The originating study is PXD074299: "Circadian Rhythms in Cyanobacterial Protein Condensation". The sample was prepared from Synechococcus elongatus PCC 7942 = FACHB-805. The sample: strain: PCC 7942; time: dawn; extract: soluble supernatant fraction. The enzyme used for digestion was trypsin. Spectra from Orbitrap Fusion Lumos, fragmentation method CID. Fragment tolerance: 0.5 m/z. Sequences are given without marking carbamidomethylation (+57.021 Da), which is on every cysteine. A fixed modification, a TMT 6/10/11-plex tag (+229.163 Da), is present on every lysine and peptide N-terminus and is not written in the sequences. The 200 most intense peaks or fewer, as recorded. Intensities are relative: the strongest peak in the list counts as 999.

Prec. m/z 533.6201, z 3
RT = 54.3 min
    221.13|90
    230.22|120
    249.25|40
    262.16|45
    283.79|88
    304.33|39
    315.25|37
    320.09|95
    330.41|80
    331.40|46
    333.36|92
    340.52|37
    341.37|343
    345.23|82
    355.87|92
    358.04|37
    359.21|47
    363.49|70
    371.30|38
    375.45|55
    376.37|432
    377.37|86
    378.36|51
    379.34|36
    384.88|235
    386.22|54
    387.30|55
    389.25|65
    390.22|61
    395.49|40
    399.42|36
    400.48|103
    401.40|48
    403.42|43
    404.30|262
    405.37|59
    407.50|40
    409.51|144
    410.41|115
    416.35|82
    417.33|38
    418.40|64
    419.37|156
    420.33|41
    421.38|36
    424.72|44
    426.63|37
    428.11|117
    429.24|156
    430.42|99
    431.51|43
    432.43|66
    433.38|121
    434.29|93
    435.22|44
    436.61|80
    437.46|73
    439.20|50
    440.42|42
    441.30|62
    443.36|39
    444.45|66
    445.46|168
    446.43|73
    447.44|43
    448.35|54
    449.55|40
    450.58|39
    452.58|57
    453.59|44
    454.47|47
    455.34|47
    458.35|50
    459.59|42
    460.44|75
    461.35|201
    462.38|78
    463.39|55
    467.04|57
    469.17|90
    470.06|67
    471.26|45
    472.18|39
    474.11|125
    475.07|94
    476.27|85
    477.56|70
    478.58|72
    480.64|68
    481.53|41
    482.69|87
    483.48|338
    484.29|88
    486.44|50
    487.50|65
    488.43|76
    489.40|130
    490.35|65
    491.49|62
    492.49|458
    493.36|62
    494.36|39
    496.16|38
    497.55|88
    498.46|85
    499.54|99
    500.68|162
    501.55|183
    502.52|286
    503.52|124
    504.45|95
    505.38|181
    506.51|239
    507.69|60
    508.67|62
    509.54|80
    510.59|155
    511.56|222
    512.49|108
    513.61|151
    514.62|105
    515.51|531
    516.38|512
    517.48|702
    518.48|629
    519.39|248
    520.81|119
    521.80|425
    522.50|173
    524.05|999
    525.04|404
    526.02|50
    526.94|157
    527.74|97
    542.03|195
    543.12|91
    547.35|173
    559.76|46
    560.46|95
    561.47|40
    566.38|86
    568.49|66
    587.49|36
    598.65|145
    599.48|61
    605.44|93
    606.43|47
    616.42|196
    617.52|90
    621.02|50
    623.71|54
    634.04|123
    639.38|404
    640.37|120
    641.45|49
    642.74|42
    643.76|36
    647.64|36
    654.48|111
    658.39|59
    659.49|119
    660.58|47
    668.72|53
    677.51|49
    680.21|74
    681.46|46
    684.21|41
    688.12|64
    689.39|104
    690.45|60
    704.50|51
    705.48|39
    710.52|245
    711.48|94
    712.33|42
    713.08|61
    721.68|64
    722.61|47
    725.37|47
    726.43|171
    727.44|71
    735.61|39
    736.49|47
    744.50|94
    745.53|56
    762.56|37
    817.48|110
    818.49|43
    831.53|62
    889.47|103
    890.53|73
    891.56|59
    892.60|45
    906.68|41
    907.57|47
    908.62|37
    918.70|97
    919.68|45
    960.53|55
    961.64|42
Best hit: AQHDSSQVLASAR (prob. 99%)
PTMs: only the fixed ones | Elemental formula: C63[13C]4H112N21[15N]O23 | Theoretical neutral mass: 1597.8375 Da | Precursor mass error: +0.6 ppm | Share of listed intensity explained: 17% | Backbone bonds with an ion: 9 of 12
Assigned peaks:
| m/z | ion |
|---|---|
| 333.36 | y3+ |
| 341.37 | b4++ |
| 404.30 | y4+ |
| 405.37 | y4+ isotope |
| 416.35 | y8++ |
| 429.24 | b2+ |
| 483.48 | b7-H2O++ |
| 492.49 | b7++ |
| 517.48 | y5+ or y10++ |
| 542.03 | b8++ |
| 566.38 | b3+ |
| 598.65 | b9++ |
| 616.42 | y6+ |
| 617.52 | y6+ isotope |
| 634.04 | b10++ |
| 681.46 | b4+ |
| 744.50 | y7+ |
| 745.53 | y7+ isotope |
| 831.53 | y8+ |
| 918.70 | y9+ |
| 919.68 | y9+ isotope |